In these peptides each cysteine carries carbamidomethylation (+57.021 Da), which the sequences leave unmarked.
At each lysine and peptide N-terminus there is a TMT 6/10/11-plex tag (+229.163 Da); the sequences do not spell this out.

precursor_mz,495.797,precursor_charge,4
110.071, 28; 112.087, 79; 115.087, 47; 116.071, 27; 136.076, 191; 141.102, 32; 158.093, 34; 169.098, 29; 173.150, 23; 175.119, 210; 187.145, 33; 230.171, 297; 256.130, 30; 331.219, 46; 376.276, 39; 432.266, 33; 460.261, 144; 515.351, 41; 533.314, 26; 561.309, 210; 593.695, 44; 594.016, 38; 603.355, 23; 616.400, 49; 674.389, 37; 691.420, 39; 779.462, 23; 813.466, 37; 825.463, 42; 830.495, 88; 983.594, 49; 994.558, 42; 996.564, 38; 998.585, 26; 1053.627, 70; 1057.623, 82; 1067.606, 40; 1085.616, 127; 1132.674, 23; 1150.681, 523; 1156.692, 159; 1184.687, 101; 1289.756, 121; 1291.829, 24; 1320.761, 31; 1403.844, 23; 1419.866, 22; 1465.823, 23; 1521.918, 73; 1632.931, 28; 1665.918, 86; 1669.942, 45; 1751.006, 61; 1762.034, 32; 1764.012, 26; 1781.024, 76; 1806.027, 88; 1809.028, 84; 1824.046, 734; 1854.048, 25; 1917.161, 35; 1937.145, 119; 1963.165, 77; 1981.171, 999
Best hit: TETIRPASVYTKR
Estimated confidence: very strong
Chemical formula: C82[13C]8H152N22[15N]2O25; Calculated mass: 1979.1570 Da; Explained intensity: 47%; Bonds covered: 10 of 12; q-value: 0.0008; Protein match: Carnitine O-palmitoyltransferase 2, mitochondrial (CPT2, P23786); Location: 499-511; Measured neutral mass: 1979.159 Da
Labelled peaks: 112.087 (immonium R-NH3); 136.076 (immonium Y); 158.093 (y1-NH3); 175.119 (y1); 230.171 (intact tag); 256.130 (int. PAS); 331.219 (b1); 432.266 (a2); 460.261 (b2); 515.351 (y2-NH3); 533.314 (a3); 561.309 (b3); 616.400 (y3-NH3); 674.389 (b4); 779.462 (y4-NH3); 813.466 (b5-NH3); 830.495 (b5); 998.585 (b7); 1053.627 (y7); 1057.623 (a8); 1067.606 (b8-H2O); 1085.616 (b8); 1132.674 (y8-H2O); 1150.681 (y8); 1156.692 (a9); 1184.687 (b9); 1289.756 (y9-NH3); 1419.866 (y10); 1632.931 (y12-NH3)

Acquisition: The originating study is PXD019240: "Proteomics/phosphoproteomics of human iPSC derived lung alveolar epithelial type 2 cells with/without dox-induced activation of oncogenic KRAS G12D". The sample was taken from Homo sapiens. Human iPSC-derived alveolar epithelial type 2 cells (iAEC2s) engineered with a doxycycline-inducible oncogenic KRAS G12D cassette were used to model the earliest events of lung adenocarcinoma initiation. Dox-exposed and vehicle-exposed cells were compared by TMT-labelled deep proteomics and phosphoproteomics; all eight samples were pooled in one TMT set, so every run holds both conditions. Sample details: strain: iPSC line with NKX2-1 GFP and SFTPC tdTomato reporters; material: iPSC-derived alveolar epithelial type 2 cells; genotype: doxycycline-inducible KRAS G12D in AAVS1; extract: whole proteome; tmt mix: doxycycline vs vehicle. The protein sample was treated with trypsin for digestion. Instrument: Q Exactive HF-X. Fragment peaks have been charge-reduced to 1+ wherever their charge could be determined.